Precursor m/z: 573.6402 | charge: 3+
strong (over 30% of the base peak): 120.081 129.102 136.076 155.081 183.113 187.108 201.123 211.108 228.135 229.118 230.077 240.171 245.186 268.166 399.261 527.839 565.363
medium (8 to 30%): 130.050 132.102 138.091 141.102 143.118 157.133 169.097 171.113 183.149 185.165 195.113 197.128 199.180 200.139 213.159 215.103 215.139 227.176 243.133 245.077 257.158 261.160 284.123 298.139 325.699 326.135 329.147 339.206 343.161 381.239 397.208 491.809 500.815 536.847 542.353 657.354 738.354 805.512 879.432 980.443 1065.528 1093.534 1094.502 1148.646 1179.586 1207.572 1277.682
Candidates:
- LNDVEDVERHLPGLL (confidence 0.99)
Mods: none | Elemental formula: C75H123N21O25 | Precursor mass error: -0.7 ppm | Intensity explained: 19% | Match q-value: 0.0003 | Specificity: one end was not made by the enzyme
Matched peaks: 132.102 [y1], 200.139 [a2], 211.108 [b2-NH3], 227.176 [y2-H2O], 228.135 [b2], 245.186 [y2], 326.135 [b3-NH3], 343.161 [b3], 399.261 [y4], 805.512 [y7], 1148.646 [y10], 1207.572 [b10], 1277.682 [y11]

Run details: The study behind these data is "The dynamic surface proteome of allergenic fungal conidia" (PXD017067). Conditions of this sample: organism: Alternaria alternata; material: resting conidia. Enzyme used for proteolysis: trypsin. Spectra were acquired on Q Exactive.